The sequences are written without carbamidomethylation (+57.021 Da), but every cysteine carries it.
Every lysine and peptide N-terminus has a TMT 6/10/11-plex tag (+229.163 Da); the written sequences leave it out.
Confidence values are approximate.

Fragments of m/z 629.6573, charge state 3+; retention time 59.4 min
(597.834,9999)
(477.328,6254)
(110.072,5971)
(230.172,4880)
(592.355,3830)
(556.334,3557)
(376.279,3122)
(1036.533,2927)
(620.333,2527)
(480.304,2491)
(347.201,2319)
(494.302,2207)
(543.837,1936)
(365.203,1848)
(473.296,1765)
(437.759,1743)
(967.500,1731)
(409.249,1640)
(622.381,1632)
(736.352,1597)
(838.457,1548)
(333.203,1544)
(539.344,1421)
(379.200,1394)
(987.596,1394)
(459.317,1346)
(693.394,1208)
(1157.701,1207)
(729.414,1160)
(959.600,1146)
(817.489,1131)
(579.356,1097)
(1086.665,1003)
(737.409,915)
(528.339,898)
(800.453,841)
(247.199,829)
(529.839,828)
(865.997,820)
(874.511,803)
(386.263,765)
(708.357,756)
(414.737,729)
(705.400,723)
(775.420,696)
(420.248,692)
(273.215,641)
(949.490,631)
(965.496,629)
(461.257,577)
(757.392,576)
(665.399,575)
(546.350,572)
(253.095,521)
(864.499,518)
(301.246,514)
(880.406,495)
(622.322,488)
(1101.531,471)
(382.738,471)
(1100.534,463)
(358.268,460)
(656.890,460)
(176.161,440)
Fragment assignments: 110.072 is H immonium, 230.172 is whole tag, 556.334 is b4-CH4SO, 376.279 is y1, 620.333 is b4, 473.296 is b3, 967.500 is b7-H2O, 622.381 is y3-CH4SO, 838.457 is b6-H2O, 539.344 is y2, 379.200 is b5++, 693.394 is b5-CH4SO, 737.409 is y4-CH4SO, 386.263 is b2, 757.392 is b5, 358.268 is a2
Leading candidate: GVSM[Oxidation]HVETDM[Oxidation]YK
Conf.: 0.99
PTMs: oxidation on M4 and oxidation on M10
Monoisotopic mass: 1885.9320 Da
Intensity explained: 33%
Backbone bonds with an ion: 6 of 11
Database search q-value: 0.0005
Source protein: Fumarate reductase/succinate dehydrogenase flavoprotein domain protein (Dhaf_1103, B8FZT9)
Observed mass: 1885.950 Da
Stretches of unproven order: G1-V2, V6-M10

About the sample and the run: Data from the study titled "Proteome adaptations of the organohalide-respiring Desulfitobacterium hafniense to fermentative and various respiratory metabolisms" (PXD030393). Derived from Desulfitobacterium hafniense DCB-2. Peptides were generated by digestion with trypsin. Mass spectrometer: Orbitrap Fusion Lumos. Fragmentation method: HCD.